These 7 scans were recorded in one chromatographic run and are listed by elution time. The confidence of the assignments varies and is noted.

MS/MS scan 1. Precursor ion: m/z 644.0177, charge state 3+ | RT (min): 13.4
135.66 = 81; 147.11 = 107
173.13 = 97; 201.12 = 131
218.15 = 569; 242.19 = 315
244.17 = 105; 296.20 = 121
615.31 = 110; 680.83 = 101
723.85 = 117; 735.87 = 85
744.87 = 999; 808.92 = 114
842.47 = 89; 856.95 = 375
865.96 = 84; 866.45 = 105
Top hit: VTIKPAPETEKRPQDAK with a sodium ion in place of a proton (+21.982 Da); the site is not settled
Reliability: 40%
Close rivals: anything else - 60%
Matched peaks: 147.11 is y1, 173.13 is a2, 201.12 is b2, 218.15 is y2, 242.19 is IK internal, 296.20 is b3-H2O, 735.87 is y13-H2O++, 744.87 is y13++, 808.92 is y14++, 856.95 is b15++

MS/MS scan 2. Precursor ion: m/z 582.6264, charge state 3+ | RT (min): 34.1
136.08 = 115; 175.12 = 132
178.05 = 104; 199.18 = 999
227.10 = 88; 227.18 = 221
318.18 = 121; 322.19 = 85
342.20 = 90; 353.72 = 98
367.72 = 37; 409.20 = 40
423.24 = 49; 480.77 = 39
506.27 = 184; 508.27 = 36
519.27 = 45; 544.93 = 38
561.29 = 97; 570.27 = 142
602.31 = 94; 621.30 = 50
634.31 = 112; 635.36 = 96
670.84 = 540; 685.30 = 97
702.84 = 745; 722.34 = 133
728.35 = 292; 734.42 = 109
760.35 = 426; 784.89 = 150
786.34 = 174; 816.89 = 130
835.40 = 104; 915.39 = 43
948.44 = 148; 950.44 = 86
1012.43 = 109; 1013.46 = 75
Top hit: LLDHRVPQ(+0.98)TDM(+15.99)TFR
Reliability: 99%
Modifications: deamidation on Q8 and oxidation on M11; Molecular formula: C75H120N22O24S; Error: +0.4 ppm; Backbone bonds with an ion: 13 of 13; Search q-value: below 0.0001; From protein: Apolipoprotein B-100 (APOB, P04114); Organism: Homo sapiens; Residues the ladder does not order: none
Matched peaks: 175.12 is y1, 199.18 is a2, 227.10 is PQ(+0.98) internal, 227.18 is b2, 318.18 is b5++, 322.19 is y2, 342.20 is b3, 367.72 is b6++, 409.20 is DHR internal, 423.24 is y3, 480.77 is b8++, 506.27 is y4-CH4SO, 544.93 is y13+++, 561.29 is precursor-CH4SO+++, 570.27 is y4, 602.31 is y10-CH4SO++, 621.30 is y5-CH4SO, 634.31 is y10++, 635.36 is b5, 670.84 is y11-CH4SO++, 685.30 is y5, 702.84 is y11++, 722.34 is y6-CH4SO, 728.35 is y12-CH4SO++, 734.42 is b6, 760.35 is y12++, 784.89 is y13-CH4SO++, 786.34 is y6, 816.89 is y13++, 915.39 is y7, 948.44 is y8-CH4SO, 1012.43 is y8

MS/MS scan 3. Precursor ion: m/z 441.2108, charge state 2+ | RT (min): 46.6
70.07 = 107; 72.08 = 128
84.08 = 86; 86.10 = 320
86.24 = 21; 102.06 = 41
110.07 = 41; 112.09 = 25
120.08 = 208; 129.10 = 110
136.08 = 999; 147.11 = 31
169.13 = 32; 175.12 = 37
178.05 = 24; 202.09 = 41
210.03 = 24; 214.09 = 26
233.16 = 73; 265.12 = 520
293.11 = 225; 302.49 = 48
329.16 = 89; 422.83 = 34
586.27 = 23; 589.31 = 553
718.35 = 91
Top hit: YEFLN(-17.03)GR
Reliability: 55%
Close rivals: anything else - 45%
Matched peaks: 86.10 is imm(L/I), 102.06 is imm(E), 112.09 is imm(R-NH3), 120.08 is imm(F), 136.08 is imm(Y), 175.12 is y1, 265.12 is a2, 293.11 is b2, 329.16 is y3, 589.31 is y5, 718.35 is y6

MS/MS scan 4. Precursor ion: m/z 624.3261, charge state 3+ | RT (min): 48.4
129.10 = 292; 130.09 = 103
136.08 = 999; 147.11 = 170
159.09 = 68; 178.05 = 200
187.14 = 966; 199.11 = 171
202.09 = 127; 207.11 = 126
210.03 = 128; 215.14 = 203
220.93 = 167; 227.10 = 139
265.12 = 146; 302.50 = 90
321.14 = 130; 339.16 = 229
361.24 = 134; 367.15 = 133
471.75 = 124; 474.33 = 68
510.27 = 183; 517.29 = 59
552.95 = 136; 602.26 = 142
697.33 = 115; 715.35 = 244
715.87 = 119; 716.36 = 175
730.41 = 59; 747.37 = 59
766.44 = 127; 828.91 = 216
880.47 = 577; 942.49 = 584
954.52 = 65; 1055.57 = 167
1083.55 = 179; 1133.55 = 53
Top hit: TLPEC(+57.02)SKLPN(+0.98)NVLQEK
Reliability: 85%
Close rivals: anything else - 15%
Modifications: carbamidomethylation on C5 and deamidation on N10; Molecular formula: C80H135N21O28S; Error: +3.1 ppm; Backbone bonds with an ion: 7 of 15; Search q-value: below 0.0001; From protein: Afamin (AFM, P43652); Organism: Homo sapiens; Residues the ladder does not order: T1-L2, P3-E4, C5-K7, P9-N10, N11-V12, L13-E15
Matched peaks: 129.10 is y1-H2O, 130.09 is y1-NH3, 147.11 is y1, 187.14 is a2, 215.14 is b2, 471.75 is y8++, 517.29 is y4, 552.95 is y14+++, 602.26 is PEC(+57.02)SK internal, 715.35 is PEC(+57.02)SKL internal, 715.87 is y12++, 716.36 is y12++ iso1, 730.41 is y6, 828.91 is y14++, 942.49 is y8, 1055.57 is y9

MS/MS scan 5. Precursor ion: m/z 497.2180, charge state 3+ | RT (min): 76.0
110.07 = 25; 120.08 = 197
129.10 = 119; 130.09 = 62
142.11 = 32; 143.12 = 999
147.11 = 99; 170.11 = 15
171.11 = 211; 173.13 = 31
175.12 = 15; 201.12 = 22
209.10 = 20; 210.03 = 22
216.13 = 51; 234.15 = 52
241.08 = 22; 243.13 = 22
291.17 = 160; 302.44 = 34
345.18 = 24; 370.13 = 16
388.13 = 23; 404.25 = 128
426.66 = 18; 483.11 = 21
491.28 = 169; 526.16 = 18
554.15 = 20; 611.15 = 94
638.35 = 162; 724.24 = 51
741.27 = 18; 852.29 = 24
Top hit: GLEEELQFSLGSK with an iron(III) ion in place of three protons (+52.911 Da) (unlocalised)
Reliability: 90%
Matched peaks: 120.08 is imm(F), 129.10 is y1-H2O, 130.09 is y1-NH3, 143.12 is a2, 147.11 is y1, 171.11 is b2, 173.13 is SL-CO internal, 201.12 is SL internal, 216.13 is y2-H2O, 234.15 is y2, 243.13 is EL internal, 291.17 is y3, 345.18 is SLGS internal, 404.25 is y4, 491.28 is y5, 611.15 is b5, 638.35 is y6, 724.24 is b6, 852.29 is b7

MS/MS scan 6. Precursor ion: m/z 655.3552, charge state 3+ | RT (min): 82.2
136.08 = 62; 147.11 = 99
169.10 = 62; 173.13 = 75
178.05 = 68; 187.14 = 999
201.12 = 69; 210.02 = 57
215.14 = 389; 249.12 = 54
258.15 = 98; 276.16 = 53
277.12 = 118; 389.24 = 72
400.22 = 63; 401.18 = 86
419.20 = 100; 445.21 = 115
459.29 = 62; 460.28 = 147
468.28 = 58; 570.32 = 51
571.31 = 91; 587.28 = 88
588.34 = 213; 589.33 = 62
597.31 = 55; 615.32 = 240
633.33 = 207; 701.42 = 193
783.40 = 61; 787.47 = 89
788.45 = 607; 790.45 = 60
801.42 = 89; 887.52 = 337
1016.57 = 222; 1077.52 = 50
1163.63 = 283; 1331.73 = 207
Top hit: TILGTM(+15.99)PAFEVSLQALQ(+0.98)K
Reliability: 99%
Modifications: oxidation on M6 and deamidation on Q17; Molecular formula: C88H146N20O28S; Error: +5.2 ppm; Backbone bonds with an ion: 12 of 17; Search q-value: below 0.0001; From protein: Apolipoprotein B-100 (APOB, P04114); Organism: Homo sapiens; Residues the ladder does not order: T1-I2, L3-M6, P7-A8
Matched peaks: 147.11 is y1, 169.10 is PA internal, 173.13 is SL-CO internal, 187.14 is a2, 201.12 is SL internal, 215.14 is b2, 249.12 is FE-CO internal, 258.15 is y2-H2O, 276.16 is y2, 277.12 is FE internal, 389.24 is y3, 400.22 is SLQA internal, 419.20 is LGTM(+15.99) internal, 445.21 is PAFE internal, 460.28 is y4, 468.28 is b5-H2O, 571.31 is y5-NH3, 588.34 is y5, 615.32 is b6-H2O, 633.33 is b6, 701.42 is y6, 783.40 is b8-H2O, 788.45 is y7, 801.42 is b8, 887.52 is y8, 1016.57 is y9, 1077.52 is b10, 1163.63 is y10, 1331.73 is y12

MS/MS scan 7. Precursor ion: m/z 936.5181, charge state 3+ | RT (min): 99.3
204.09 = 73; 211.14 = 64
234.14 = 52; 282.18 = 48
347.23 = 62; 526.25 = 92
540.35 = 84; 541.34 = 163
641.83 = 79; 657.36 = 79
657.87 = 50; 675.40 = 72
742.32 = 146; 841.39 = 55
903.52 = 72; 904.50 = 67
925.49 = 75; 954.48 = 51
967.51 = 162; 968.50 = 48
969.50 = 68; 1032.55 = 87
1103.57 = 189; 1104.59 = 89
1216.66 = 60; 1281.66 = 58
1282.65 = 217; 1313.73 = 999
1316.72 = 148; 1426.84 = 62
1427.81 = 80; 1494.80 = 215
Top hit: LAQ(+0.98)KVPTADLEDVLPLAEDITNILSK
Reliability: 80%
Close rivals: anything else - 20%
Matched peaks: 211.14 is LP internal, 234.14 is y2, 282.18 is PLA internal, 347.23 is y3, 526.25 is PLAED internal, 541.34 is b5, 641.83 is b12++, 657.36 is y12++, 675.40 is y6, 903.52 is y8, 925.49 is b9, 1032.55 is y9, 1216.66 is y11, 1282.65 is b12, 1313.73 is y12, 1426.84 is y13, 1494.80 is b14

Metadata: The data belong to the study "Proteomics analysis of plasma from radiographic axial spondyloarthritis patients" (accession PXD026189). The biological material was derived from Homo sapiens. Plasma depleted of six abundant proteins (Hu6 affinity cartridge), short SDS-PAGE migration, single band excised, trypsin digestion, label-free LC-MS/MS on Q Exactive HF. Sample conditions: material: depleted plasma; treatment: adalimumab; clinical group: axial spondyloarthritis, responder. The protease used was trypsin. For these measurements the instrument was Q Exactive HF.